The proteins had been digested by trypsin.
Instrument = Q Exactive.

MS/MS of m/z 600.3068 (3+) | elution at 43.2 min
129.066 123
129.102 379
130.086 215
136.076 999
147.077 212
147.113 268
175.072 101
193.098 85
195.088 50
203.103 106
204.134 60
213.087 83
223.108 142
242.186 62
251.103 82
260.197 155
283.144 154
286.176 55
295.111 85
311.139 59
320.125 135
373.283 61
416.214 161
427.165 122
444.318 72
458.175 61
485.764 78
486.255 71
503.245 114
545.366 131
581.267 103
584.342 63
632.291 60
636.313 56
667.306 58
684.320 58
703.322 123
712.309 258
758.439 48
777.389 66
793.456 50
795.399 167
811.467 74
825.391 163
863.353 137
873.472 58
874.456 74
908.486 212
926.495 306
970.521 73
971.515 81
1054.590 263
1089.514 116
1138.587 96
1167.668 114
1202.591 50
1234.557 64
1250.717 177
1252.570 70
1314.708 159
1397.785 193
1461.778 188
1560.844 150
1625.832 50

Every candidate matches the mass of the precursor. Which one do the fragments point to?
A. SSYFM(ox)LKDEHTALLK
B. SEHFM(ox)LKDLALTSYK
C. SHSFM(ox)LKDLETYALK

Pick A, SSYFM(ox)LKDEHTALLK.

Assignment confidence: 99%
Identified fragments: y1 +K = 147.113, y2 +L = 260.197, y3 +L = 373.283, y4 +A = 444.318, y5 +T = 545.366, y7 +EH = 811.467, y8 +D = 926.495, y9 +K = 1054.590, y10 +L = 1167.668, y10²⁺ = 584.342, y11 +M(ox) = 1314.708, y12 +F = 1461.778, b2 +SS = 175.072, y1-H2O = 129.102, y1-NH3 = 130.086, y2-H2O = 242.186, y7-H2O = 793.456, y8-H2O = 908.486, y11-CH4SO = 1250.717, y12-CH4SO = 1397.785, y13-CH4SO = 1560.844, b3-H2O = 320.125, a2 = 147.077, int. SY-CO = 223.108, int. SY = 251.103, int. YF-CO = 283.144, int. TAL = 286.176, int. FM(ox) = 295.111, int. YF = 311.139, int. YFM(ox) = 458.175, int. LKDE = 486.255, immonium Y = 136.076
Another precursor seems to contribute: GHISEGMLLC(cam)AESPDGK [z=3] - b2 = 195.088, y2 = 204.134, y4 = 416.214, y5 = 503.245, b6 = 581.267, y6 = 632.291, y7 = 703.322, b7 = 712.309, b8 = 825.391, y8 = 863.353